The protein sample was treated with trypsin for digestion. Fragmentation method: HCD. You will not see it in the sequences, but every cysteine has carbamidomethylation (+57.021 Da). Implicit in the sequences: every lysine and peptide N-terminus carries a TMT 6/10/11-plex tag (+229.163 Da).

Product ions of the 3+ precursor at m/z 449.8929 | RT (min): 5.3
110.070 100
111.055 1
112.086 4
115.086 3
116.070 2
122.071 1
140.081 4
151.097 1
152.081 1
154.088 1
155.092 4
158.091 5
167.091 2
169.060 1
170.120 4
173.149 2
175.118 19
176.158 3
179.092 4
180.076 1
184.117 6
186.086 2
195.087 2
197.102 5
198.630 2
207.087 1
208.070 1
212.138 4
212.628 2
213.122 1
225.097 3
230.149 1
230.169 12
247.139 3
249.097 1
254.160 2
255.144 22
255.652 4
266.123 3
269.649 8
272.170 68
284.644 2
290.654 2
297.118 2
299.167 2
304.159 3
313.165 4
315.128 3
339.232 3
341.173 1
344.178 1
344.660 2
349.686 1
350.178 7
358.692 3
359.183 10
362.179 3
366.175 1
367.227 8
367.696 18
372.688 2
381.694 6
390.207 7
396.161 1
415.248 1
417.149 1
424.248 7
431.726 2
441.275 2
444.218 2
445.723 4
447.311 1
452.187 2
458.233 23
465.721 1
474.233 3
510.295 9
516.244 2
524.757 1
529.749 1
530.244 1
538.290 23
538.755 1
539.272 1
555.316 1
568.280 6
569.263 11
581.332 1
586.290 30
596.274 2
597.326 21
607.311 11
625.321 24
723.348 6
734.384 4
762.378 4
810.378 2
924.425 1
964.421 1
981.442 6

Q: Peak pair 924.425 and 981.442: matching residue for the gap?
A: A difference of 57.017 is observed; it matches glycine (G), residue mass 57.021.

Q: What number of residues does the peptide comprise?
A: 10 residues.

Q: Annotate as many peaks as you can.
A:
- 110.07: imm(H)
- 112.09: imm(R-NH3)
- 158.09: y1-NH3
- 175.12: y1
- 184.12: b1++
- 186.09: int. QG
- 197.10: int. SH-CO
- 207.09: int. SH-H2O
- 212.63: b2++
- 225.10: int. SH
- 230.17: tag ion
- 254.16: y2-H2O
- 255.14: y2-NH3
- 266.12: int. HQ
- 269.65: b3++
- 272.17: y2
- 284.64: y5-H2O++
- 297.12: int. QGE-H2O
- 304.16: b4-H2O++
- 313.17: b4++
- 315.13: int. QGE
- 339.23: a1
- 362.18: y6++
- 367.23: b1
- 372.69: b5-H2O++
- 381.69: b5++
- 396.16: int. GNSH
- 424.25: b2
- 444.22: prec-NH3+++
- 445.72: b6++
- 452.19: int. HQGE
- 458.23: y4
- 465.72: b7-NH3++
- 474.23: b7++
- 510.30: a3
- 529.75: b8-H2O++
- 530.24: b8-NH3++
- 538.29: b3
- 538.76: b8++
- 568.28: y5-H2O
- 569.26: y5-NH3
- 586.29: y5
- 597.33: a4
- 607.31: b4-H2O
- 625.32: b4
- 723.35: y6
- 734.38: a5
- 762.38: b5
- 810.38: y7
- 924.43: y8
- 964.42: y9-NH3
- 981.44: y9

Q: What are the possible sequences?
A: HGNSHQGEPR (near certain)

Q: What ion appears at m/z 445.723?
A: m/z 445.723: b6++, the first 6 residues (HGNSHQ), charge 2+.

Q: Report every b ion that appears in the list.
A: b1, b2, b3, b4, b5, b6, b7 and b8.

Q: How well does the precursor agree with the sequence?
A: Computed m/z 449.8954, giving -5.5 ppm error.